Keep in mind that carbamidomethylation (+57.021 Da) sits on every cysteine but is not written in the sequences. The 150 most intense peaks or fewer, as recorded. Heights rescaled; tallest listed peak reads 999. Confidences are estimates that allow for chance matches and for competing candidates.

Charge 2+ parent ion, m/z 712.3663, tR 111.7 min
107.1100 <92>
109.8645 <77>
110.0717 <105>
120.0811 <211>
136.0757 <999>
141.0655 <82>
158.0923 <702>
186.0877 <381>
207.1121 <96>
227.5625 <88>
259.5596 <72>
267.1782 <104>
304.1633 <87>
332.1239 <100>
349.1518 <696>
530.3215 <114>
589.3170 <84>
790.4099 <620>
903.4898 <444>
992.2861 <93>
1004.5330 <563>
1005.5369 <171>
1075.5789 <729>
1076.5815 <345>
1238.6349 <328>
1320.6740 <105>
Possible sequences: {"NAYATIMELLER": 0.99}
Modifications: none; Calculated mass: 1422.7177 Da; Matched intensity: 84%; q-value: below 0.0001; Protein: Glutamate 5-kinase 1 (proB, P39820); Order taken from the database: N1-A2, M7-E8, E11-R12
Matched peaks: 304.1633 y2, 530.3215 y4, 790.4099 y6, 903.4898 y7, 1004.5330 y8, 1075.5789 y9, 1238.6349 y10, 186.0877 b2, 349.1518 b3, 332.1239 b3-NH3, 158.0923 a2, 136.0757 Imm-Y, 1005.5369 y8 iso1, 1076.5815 y9 iso1

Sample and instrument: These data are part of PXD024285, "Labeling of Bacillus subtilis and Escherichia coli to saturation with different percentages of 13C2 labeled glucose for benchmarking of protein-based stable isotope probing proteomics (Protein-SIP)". The study covers Escherichia coli and Bacillus subtilis subsp. subtilis 6051-HGW. Recorded for this sample: strain: ATCC 6051; material: cells; medium: Bacillus minimal medium with glucose; treatment: glucose-2-13C labeling; dose: 0% 13C2 glucose (natural abundance). Proteolytic enzyme: trypsin. Spectra were acquired by HCD fragmentation; the instrument was Q Exactive Plus.